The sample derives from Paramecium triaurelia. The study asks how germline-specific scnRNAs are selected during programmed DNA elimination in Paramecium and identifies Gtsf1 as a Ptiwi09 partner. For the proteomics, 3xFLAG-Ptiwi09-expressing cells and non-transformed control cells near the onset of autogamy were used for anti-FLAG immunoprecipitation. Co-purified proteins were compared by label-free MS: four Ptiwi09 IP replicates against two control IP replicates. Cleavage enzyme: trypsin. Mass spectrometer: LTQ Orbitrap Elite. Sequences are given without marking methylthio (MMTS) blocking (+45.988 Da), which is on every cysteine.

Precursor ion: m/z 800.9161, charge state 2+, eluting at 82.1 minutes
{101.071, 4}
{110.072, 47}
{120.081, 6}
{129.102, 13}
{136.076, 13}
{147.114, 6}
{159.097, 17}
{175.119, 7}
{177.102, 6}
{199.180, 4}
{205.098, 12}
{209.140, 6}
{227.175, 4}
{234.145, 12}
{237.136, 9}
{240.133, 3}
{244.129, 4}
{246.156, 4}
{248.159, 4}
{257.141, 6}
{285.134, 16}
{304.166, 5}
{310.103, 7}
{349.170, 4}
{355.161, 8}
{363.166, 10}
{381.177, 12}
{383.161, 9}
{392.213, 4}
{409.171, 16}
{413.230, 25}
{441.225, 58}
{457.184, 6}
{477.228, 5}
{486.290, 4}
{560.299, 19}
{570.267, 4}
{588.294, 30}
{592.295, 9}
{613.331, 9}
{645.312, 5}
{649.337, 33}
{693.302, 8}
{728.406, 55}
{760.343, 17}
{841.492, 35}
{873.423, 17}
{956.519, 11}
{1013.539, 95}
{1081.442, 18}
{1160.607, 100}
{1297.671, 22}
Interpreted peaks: 175.119 [y1 +R]; 246.156 [y2 +A]; 728.406 [y7]; 841.492 [y8 +L]; 956.519 [y9 +D]; 1013.539 [y10 +G]; 1160.607 [y11 +F]; 1297.671 [y12 +H]; 649.337 [y12^2+]; 205.098 [b2 +GF]; 304.166 [b3 +V]; 441.225 [b4 +H]; 588.294 [b5 +F]; 645.312 [b6 +G]; 760.343 [b7 +D]; 873.423 [b8 +L]; 177.102 [a2]; 413.230 [a4]; 560.299 [a5]; 209.140 [VH-CO internal]; 237.136 [VH internal]; 257.141 [HF-CO internal]; 285.134 [HF internal]; 457.184 [HFGD internal]; 101.071 [Imm-Q]; 110.072 [Imm-H]; 120.081 [Imm-F]
Possible identities: {"GFVHFGDLPGQTVAR": "confident, 99%"}
Mods: none
Monoisotopic mass: 1599.8158 Da
Precursor error: +1.2 ppm
Matched intensity: 76%
Bonds covered: 9 of 14
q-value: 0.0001
Precursor neutral mass: 1599.818 Da